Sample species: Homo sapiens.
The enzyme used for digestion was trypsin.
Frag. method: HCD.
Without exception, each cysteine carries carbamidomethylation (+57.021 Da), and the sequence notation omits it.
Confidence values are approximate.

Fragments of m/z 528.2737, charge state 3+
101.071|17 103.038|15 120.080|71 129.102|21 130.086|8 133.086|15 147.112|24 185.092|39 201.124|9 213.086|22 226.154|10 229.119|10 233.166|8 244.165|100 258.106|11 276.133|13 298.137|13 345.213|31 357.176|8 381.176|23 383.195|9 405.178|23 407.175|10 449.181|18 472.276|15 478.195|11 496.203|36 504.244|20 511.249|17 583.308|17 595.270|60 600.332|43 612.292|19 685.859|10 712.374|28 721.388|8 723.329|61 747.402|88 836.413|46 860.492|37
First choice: DPPADVQLFQEVPK
Confidence in the match: 0.98
Mods: none; Chemical formula: C72H111N17O23; Calculated mass: 1581.8039 Da; Bond coverage: 10 of 13; Protein's organism: Homo sapiens; Stretches of unproven order: D1-P2, P3-A4, E11-V12
Annotated peaks:
101.071|17(Q immonium) 103.038|15(n/a) 120.080|71(F immonium) 129.102|21(y1-H2O) 130.086|8(y1-NH3) 133.086|15(n/a) 147.112|24(y1) 185.092|39(a2) 201.124|9(int. EV-CO) 213.086|22(b2) 226.154|10(y2-H2O) 229.119|10(int. EV) 233.166|8(n/a) 244.165|100(y2) 258.106|11(int. QE) 276.133|13(int. FQ) 298.137|13(n/a) 345.213|31(n/a) 357.176|8(int. QEV) 381.176|23(b4) 383.195|9(int. PADV) 405.178|23(int. FQE) 407.175|10(n/a) 449.181|18(n/a) 472.276|15(y4) 478.195|11(b5-H2O) 496.203|36(b5) 504.244|20(int. FQEV) 511.249|17(int. PADVQ) 583.308|17(y5-NH3) 595.270|60(b6) 600.332|43(y5) 612.292|19(n/a) 685.859|10(n/a) 712.374|28(n/a) 721.388|8(n/a) 723.329|61(b7) 747.402|88(y6) 836.413|46(b8) 860.492|37(y7)